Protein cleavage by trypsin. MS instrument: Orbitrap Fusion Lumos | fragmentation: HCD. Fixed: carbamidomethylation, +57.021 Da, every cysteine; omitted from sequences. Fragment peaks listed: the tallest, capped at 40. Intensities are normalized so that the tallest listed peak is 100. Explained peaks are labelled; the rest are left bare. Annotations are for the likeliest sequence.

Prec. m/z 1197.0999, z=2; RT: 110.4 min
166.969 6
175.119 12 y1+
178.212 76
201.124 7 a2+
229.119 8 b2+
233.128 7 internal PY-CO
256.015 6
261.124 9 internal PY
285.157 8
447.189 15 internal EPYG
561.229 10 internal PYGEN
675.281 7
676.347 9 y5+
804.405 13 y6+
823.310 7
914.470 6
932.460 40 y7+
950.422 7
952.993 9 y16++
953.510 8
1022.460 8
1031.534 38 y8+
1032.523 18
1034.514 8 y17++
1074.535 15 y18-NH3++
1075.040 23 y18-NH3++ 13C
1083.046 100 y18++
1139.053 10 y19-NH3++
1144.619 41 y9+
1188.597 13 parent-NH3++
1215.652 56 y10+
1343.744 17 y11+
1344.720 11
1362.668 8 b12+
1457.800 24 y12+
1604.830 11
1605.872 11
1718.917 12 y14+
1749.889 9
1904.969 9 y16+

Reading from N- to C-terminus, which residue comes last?
That is arginine (R).

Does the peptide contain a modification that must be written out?
Nope.

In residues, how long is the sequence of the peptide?
20 amino acid residues.

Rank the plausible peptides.
#1 VEPYGENFNKALVQQMEQLR (confident, 99%)

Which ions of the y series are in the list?
y1, y5, y6, y7, y8, y9, y10, y11, y12, y14, y16, y17 and y18.